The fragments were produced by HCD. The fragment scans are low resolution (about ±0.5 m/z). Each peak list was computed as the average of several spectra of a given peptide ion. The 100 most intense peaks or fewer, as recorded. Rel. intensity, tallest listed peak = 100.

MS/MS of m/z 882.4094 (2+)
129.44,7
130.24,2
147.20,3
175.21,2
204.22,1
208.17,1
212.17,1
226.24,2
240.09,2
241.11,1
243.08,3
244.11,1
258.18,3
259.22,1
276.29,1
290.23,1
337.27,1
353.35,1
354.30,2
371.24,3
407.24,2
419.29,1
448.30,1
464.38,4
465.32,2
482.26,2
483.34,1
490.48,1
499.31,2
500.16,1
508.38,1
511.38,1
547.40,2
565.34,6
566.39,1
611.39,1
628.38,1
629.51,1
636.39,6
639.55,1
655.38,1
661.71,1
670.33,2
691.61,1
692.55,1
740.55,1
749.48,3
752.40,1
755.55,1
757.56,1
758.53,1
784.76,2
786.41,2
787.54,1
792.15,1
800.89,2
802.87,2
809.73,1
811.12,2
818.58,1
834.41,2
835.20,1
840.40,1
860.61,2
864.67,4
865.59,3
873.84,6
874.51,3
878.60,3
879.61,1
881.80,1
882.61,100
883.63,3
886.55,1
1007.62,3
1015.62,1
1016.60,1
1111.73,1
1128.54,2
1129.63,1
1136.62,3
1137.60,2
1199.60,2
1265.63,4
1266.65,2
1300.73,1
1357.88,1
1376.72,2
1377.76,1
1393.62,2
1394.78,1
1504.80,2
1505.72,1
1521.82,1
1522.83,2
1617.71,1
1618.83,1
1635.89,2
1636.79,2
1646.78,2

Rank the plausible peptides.
* KNQQEEEELATGMEK [99%]

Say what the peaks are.
y1	147.20
b2-NH3	226.24
b2	243.08
y2-H2O	258.18
y2	276.29
b3-H2O	353.35
b3-NH3	354.30
b3	371.24
y3	407.24
y4	464.38
b4-NH3	482.26
b4	499.31
y5	565.34
y5 iso1	566.39
b5-NH3	611.39
b5	628.38
y6	636.39
y7	749.48
b6	757.56
y14 2+	818.58
precursor-H2O 2+	873.84
y8	878.60
y8 iso1	879.61
b7	886.55
y9	1007.62
b8	1015.62
b9	1128.54
b9 iso1	1129.63
y10	1136.62
y10 iso1	1137.60
b10	1199.60
y11	1265.63
y11 iso1	1266.65
b11	1300.73
y12-NH3	1376.72
y12-NH3 iso1	1377.76
y12	1393.62
y12 iso1	1394.78
y13	1521.82
b14	1617.71
b14 iso1	1618.83
y14	1635.89
y14 iso1	1636.79

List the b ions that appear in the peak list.
b2, b3, b4, b5, b6, b7, b8, b9, b10, b11 and b14.

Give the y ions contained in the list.
y1, y2, y3, y4, y5, y6, y7, y8, y9, y10, y11, y12, y13 and y14.

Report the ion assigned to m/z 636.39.
The ion at m/z 636.39 is y6, corresponding to the last 6 residues (ATGMEK), charge 1+.